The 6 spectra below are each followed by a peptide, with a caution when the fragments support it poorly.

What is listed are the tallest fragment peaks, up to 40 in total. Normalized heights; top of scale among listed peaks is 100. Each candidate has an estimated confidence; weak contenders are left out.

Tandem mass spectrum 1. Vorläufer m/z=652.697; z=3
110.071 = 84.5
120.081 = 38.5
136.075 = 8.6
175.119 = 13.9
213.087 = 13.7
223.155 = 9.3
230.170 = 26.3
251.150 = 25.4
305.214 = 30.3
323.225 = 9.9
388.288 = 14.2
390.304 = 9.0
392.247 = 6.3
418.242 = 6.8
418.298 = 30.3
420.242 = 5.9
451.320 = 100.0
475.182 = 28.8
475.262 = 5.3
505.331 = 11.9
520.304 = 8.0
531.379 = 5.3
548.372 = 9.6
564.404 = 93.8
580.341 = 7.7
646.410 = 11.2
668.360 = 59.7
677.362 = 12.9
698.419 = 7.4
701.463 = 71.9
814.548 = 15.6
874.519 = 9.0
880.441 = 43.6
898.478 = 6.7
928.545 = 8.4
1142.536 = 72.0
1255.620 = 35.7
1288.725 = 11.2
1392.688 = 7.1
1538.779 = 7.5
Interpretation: [TMTpro]-ISM[Dioxidation]PDFDLHLK[TMTpro]
Confidence: 0.90
Mods: a TMTpro tag on the N-terminus, dioxidation on M3 and a TMTpro tag on K11; Chemical formula: C76[13C]14H144N16[15N]4O25S; Protein match: AHNAK nucleoprotein (Ahnak, E9Q616); Organism: Mus musculus; Precursor neutral mass: 1955.069 Da
Peaks accounted for:
110.071 = 84.5 "Imm-H"
120.081 = 38.5 "Imm-F"
136.075 = 8.6 "n/a"
175.119 = 13.9 "n/a"
213.087 = 13.7 "internal-PD"
223.155 = 9.3 "internal-LH-28"
230.170 = 26.3 "n/a"
251.150 = 25.4 "internal-LH"
305.214 = 30.3 "intact tag"
323.225 = 9.9 "n/a"
388.288 = 14.2 "n/a"
390.304 = 9.0 "a1"
392.247 = 6.3 "n/a"
418.242 = 6.8 "n/a"
418.298 = 30.3 "b1"
420.242 = 5.9 "n/a"
451.320 = 100.0 "y1"
475.182 = 28.8 "internal-PDFD"
475.262 = 5.3 "n/a"
505.331 = 11.9 "b2"
520.304 = 8.0 "n/a"
531.379 = 5.3 "n/a"
548.372 = 9.6 "n/a"
564.404 = 93.8 "y2"
580.341 = 7.7 "n/a"
646.410 = 11.2 "n/a"
668.360 = 59.7 "b3"
677.362 = 12.9 "n/a"
698.419 = 7.4 "n/a"
701.463 = 71.9 "y3"
814.548 = 15.6 "y4"
874.519 = 9.0 "n/a"
880.441 = 43.6 "b5"
898.478 = 6.7 "n/a"
928.545 = 8.4 "n/a"
1142.536 = 72.0 "b7"
1255.620 = 35.7 "b8"
1288.725 = 11.2 "y8"
1392.688 = 7.1 "b9"
1538.779 = 7.5 "y10"

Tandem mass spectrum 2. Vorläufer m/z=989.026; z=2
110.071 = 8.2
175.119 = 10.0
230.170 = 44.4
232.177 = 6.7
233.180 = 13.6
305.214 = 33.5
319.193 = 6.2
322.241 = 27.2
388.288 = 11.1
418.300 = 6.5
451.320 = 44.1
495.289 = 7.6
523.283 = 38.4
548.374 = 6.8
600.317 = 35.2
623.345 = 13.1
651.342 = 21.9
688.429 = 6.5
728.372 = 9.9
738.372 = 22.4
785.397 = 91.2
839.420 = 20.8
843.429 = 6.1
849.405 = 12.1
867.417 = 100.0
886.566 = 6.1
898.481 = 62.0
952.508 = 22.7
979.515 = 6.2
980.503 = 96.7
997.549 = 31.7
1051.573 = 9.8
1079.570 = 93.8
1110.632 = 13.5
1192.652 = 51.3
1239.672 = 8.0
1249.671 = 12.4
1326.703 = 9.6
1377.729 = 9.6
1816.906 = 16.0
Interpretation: [+304.2071]-W[+31.9898]QSEIVIGQC[+45.9877]K[+304.2071]
Confidence: 0.40
Precursor neutral mass: 1976.037 Da
Peaks accounted for:
110.071 = 8.2 "n/a"
175.119 = 10.0 "n/a"
230.170 = 44.4 "n/a"
232.177 = 6.7 "n/a"
233.180 = 13.6 "n/a"
305.214 = 33.5 "intact tag"
319.193 = 6.2 "n/a"
322.241 = 27.2 "n/a"
388.288 = 11.1 "n/a"
418.300 = 6.5 "n/a"
451.320 = 44.1 "y1"
495.289 = 7.6 "a1"
523.283 = 38.4 "b1"
548.374 = 6.8 "n/a"
600.317 = 35.2 "y2"
623.345 = 13.1 "a2"
651.342 = 21.9 "b2"
688.429 = 6.5 "n/a"
728.372 = 9.9 "y3"
738.372 = 22.4 "b3"
785.397 = 91.2 "y4"
839.420 = 20.8 "a4"
843.429 = 6.1 "n/a"
849.405 = 12.1 "b4-18"
867.417 = 100.0 "b4"
886.566 = 6.1 "n/a"
898.481 = 62.0 "y5"
952.508 = 22.7 "a5"
979.515 = 6.2 "n/a"
980.503 = 96.7 "b5"
997.549 = 31.7 "y6"
1051.573 = 9.8 "a6"
1079.570 = 93.8 "b6"
1110.632 = 13.5 "y7"
1192.652 = 51.3 "b7"
1239.672 = 8.0 "y8"
1249.671 = 12.4 "b8"
1326.703 = 9.6 "y9"
1377.729 = 9.6 "b9"
1816.906 = 16.0 "n/a"

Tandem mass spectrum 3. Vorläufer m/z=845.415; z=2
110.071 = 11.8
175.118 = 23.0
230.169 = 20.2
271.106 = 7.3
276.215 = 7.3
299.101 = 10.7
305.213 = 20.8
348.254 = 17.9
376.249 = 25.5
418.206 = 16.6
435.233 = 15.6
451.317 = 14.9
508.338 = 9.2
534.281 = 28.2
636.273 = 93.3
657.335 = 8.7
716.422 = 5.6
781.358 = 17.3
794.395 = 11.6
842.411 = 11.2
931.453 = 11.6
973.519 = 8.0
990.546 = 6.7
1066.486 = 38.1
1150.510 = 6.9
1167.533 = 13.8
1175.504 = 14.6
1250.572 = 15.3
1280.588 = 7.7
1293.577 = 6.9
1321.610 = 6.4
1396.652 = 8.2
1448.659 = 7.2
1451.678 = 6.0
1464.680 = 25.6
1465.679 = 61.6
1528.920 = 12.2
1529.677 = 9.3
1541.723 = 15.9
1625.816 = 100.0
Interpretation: [TMTpro]-AM[Oxidation]TGVEQW[Dioxidation]PYR
Confidence: 0.90
Mods: a TMTpro tag on the N-terminus, oxidation on M2 and dioxidation on W8; Chemical formula: C68[13C]7H113N17[15N]2O23S; Protein match: T-complex protein 1 subunit gamma (Cct3, P80318); Organism: Mus musculus; Precursor neutral mass: 1688.815 Da
Peaks accounted for:
110.071 = 11.8 "n/a"
175.118 = 23.0 "y1"
230.169 = 20.2 "n/a"
271.106 = 7.3 "n/a"
276.215 = 7.3 "n/a"
299.101 = 10.7 "n/a"
305.213 = 20.8 "intact tag"
348.254 = 17.9 "a1"
376.249 = 25.5 "b1"
418.206 = 16.6 "y3-17"
435.233 = 15.6 "y3"
451.317 = 14.9 "n/a"
508.338 = 9.2 "n/a"
534.281 = 28.2 "n/a"
636.273 = 93.3 "y4-17"
657.335 = 8.7 "n/a"
716.422 = 5.6 "b5-64"
781.358 = 17.3 "y5"
794.395 = 11.6 "n/a"
842.411 = 11.2 "n/a"
931.453 = 11.6 "n/a"
973.519 = 8.0 "b7-64"
990.546 = 6.7 "n/a"
1066.486 = 38.1 "y8"
1150.510 = 6.9 "y9-17"
1167.533 = 13.8 "y9"
1175.504 = 14.6 "n/a"
1250.572 = 15.3 "y10-64"
1280.588 = 7.7 "n/a"
1293.577 = 6.9 "n/a"
1321.610 = 6.4 "n/a"
1396.652 = 8.2 "n/a"
1448.659 = 7.2 "n/a"
1451.678 = 6.0 "n/a"
1464.680 = 25.6 "n/a"
1465.679 = 61.6 "n/a"
1528.920 = 12.2 "n/a"
1529.677 = 9.3 "n/a"
1541.723 = 15.9 "n/a"
1625.816 = 100.0 "n/a"

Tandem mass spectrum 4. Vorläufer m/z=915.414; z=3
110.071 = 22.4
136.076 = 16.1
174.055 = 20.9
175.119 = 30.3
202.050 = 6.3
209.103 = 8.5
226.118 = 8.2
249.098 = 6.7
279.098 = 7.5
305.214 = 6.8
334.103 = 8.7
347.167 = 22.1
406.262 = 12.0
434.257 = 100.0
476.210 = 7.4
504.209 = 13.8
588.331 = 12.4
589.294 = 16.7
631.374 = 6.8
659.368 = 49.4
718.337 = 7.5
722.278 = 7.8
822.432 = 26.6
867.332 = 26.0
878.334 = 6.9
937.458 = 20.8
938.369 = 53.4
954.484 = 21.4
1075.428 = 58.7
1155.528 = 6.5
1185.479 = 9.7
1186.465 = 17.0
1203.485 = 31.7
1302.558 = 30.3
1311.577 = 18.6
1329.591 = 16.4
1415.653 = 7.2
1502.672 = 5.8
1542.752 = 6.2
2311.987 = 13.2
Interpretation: [+304.2071]-EPGAYDW[+31.9898]SSIVQHAC[+45.9877]ELEGDR
Confidence: 0.40
Precursor neutral mass: 2743.220 Da
Peaks accounted for:
110.071 = 22.4 "Imm-H"
136.076 = 16.1 "Imm-Y"
174.055 = 20.9 "n/a"
175.119 = 30.3 "y1"
202.050 = 6.3 "n/a"
209.103 = 8.5 "internal-HA"
226.118 = 8.2 "internal-PGA"
249.098 = 6.7 "n/a"
279.098 = 7.5 "internal-YD"
305.214 = 6.8 "intact tag"
334.103 = 8.7 "internal-DW[+31.9898]"
347.167 = 22.1 "y3"
406.262 = 12.0 "a1"
434.257 = 100.0 "b1"
476.210 = 7.4 "y4"
504.209 = 13.8 "internal-PGAYD"
588.331 = 12.4 "b3"
589.294 = 16.7 "y5"
631.374 = 6.8 "a4"
659.368 = 49.4 "b4"
718.337 = 7.5 "y6"
722.278 = 7.8 "internal-PGAYDW[+31.9898]"
822.432 = 26.6 "b5"
867.332 = 26.0 "y7"
878.334 = 6.9 "n/a"
937.458 = 20.8 "b6"
938.369 = 53.4 "y8"
954.484 = 21.4 "n/a"
1075.428 = 58.7 "y9"
1155.528 = 6.5 "b7"
1185.479 = 9.7 "y10-18"
1186.465 = 17.0 "y10-17"
1203.485 = 31.7 "y10"
1302.558 = 30.3 "y11"
1311.577 = 18.6 "b9-18"
1329.591 = 16.4 "b9"
1415.653 = 7.2 "y12"
1502.672 = 5.8 "y13"
1542.752 = 6.2 "n/a"
2311.987 = 13.2 "n/a"

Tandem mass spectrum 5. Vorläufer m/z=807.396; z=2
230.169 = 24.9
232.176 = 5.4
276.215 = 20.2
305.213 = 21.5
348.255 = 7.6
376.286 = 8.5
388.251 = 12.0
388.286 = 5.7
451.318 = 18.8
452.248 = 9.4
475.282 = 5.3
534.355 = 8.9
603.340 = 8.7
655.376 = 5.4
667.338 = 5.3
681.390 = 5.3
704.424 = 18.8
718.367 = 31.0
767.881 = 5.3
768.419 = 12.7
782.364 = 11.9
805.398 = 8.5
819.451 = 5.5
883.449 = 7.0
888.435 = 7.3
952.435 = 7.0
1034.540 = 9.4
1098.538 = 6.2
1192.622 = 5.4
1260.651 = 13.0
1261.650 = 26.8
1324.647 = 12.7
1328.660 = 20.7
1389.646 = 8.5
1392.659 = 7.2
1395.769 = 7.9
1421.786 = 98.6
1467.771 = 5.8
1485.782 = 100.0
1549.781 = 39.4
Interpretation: [TMTpro]-M[Oxidation]SQDSM[Dioxidation]MK[TMTpro]
Confidence: 0.20
Lower-ranked matches: [TMTpro]-M[Oxidation]SQDSMM[Dioxidation]K[TMTpro] (confidence 0.15)
Positional isomers that this scan does not fully resolve.
Precursor neutral mass: 1612.777 Da
Peaks accounted for (top candidate):
230.169 = 24.9 "n/a"
232.176 = 5.4 "n/a"
276.215 = 20.2 "n/a"
305.213 = 21.5 "intact tag"
348.255 = 7.6 "n/a"
376.286 = 8.5 "n/a"
388.251 = 12.0 "n/a"
388.286 = 5.7 "n/a"
451.318 = 18.8 "y1"
452.248 = 9.4 "b1"
475.282 = 5.3 "b2-64"
534.355 = 8.9 "n/a"
603.340 = 8.7 "b3-64"
655.376 = 5.4 "n/a"
667.338 = 5.3 "b3"
681.390 = 5.3 "n/a"
704.424 = 18.8 "n/a"
718.367 = 31.0 "b4-64"
767.881 = 5.3 "n/a"
768.419 = 12.7 "n/a"
782.364 = 11.9 "b4"
805.398 = 8.5 "b5-64"
819.451 = 5.5 "n/a"
883.449 = 7.0 "n/a"
888.435 = 7.3 "n/a"
952.435 = 7.0 "n/a"
1034.540 = 9.4 "n/a"
1098.538 = 6.2 "n/a"
1192.622 = 5.4 "n/a"
1260.651 = 13.0 "n/a"
1261.650 = 26.8 "n/a"
1324.647 = 12.7 "n/a"
1328.660 = 20.7 "n/a"
1389.646 = 8.5 "n/a"
1392.659 = 7.2 "n/a"
1395.769 = 7.9 "n/a"
1421.786 = 98.6 "n/a"
1467.771 = 5.8 "n/a"
1485.782 = 100.0 "n/a"
1549.781 = 39.4 "n/a"

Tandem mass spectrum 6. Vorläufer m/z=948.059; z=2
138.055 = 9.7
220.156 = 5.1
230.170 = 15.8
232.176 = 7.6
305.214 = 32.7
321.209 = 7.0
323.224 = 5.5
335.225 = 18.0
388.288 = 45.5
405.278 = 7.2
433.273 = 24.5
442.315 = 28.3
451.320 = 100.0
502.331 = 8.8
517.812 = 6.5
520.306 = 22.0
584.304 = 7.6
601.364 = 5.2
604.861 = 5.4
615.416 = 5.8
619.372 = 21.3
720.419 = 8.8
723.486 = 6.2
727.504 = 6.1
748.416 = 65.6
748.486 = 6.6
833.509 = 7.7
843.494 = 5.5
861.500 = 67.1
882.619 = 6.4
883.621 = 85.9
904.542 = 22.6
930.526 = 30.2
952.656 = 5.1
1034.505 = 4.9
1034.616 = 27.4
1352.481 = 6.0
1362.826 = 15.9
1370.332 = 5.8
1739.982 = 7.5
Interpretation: [+304.2071]-QSVELC[+45.9877]K[+304.2071]K[+304.2071] as its M+2 isotope
Confidence: 0.85
Precursor neutral mass: 1894.103 Da (M+2 peak)
Peaks accounted for:
138.055 = 9.7 "n/a"
220.156 = 5.1 "n/a"
230.170 = 15.8 "n/a"
232.176 = 7.6 "n/a"
305.214 = 32.7 "intact tag"
321.209 = 7.0 "n/a"
323.224 = 5.5 "n/a"
335.225 = 18.0 "n/a"
388.288 = 45.5 "n/a"
405.278 = 7.2 "a1"
433.273 = 24.5 "b1"
442.315 = 28.3 "n/a"
451.320 = 100.0 "y1"
502.331 = 8.8 "n/a"
517.812 = 6.5 "n/a"
520.306 = 22.0 "b2"
584.304 = 7.6 "n/a"
601.364 = 5.2 "b3-18"
604.861 = 5.4 "n/a"
615.416 = 5.8 "n/a"
619.372 = 21.3 "b3"
720.419 = 8.8 "a4"
723.486 = 6.2 "n/a"
727.504 = 6.1 "n/a"
748.416 = 65.6 "b4"
748.486 = 6.6 "n/a"
833.509 = 7.7 "a5"
843.494 = 5.5 "b5-18"
861.500 = 67.1 "b5"
882.619 = 6.4 "n/a"
883.621 = 85.9 "y2"
904.542 = 22.6 "n/a"
930.526 = 30.2 "n/a"
952.656 = 5.1 "n/a"
1034.505 = 4.9 "n/a"
1034.616 = 27.4 "n/a"
1352.481 = 6.0 "n/a"
1362.826 = 15.9 "n/a"
1370.332 = 5.8 "n/a"
1739.982 = 7.5 "n/a"

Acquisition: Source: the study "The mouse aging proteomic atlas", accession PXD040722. Material from Mus musculus was analysed. Peptides were produced with trypsin as the protease. The data come from Orbitrap Fusion Lumos.